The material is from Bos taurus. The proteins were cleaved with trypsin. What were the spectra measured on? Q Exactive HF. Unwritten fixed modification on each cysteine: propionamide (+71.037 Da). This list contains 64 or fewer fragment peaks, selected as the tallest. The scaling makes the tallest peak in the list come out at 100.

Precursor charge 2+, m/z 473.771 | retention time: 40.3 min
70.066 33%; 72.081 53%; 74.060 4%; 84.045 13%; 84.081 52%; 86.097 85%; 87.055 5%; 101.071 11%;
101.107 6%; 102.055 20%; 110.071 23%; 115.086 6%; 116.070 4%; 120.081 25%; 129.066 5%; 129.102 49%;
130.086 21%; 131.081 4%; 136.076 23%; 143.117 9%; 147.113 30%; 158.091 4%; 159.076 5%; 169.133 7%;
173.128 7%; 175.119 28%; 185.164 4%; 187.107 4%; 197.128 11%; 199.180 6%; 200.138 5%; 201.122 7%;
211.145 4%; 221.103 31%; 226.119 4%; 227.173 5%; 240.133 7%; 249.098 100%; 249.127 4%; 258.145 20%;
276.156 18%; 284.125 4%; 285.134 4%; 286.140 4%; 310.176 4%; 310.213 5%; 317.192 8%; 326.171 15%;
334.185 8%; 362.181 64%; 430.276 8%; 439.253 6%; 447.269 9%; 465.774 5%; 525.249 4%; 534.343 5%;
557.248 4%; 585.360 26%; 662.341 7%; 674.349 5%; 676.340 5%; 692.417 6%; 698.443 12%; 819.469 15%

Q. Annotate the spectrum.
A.
147.11  y1 +K
276.16  y2 +E
585.36  y5 +LPV
698.44  y6 +I
249.10  b2 +(-17.03)-QH
362.18  b3 +I
129.10  y1-H2O
130.09  y1-NH3
258.15  y2-H2O
84.05  a1
221.10  a2
334.19  a3
169.13  PV-CO internal
197.13  PV internal
199.18  IL-CO internal
211.15  LP internal
227.17  IL internal
310.21  LPV internal
326.17  PVE internal
439.25  LPVE internal
70.07  imm P
72.08  imm V
84.08  imm K-NH3
86.10  imm L/I
101.07  imm Q
101.11  imm K
102.06  imm E
110.07  imm H

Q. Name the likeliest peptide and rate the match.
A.
  (-17.03)-QHILPVEK (prob. 95%)
Further peaks fit a co-eluting peptide: SRPTSFADELAAR (3+, m/z 474.24): y1 175.12, y3 317.19, y4 430.28, y6 674.35, b6 676.34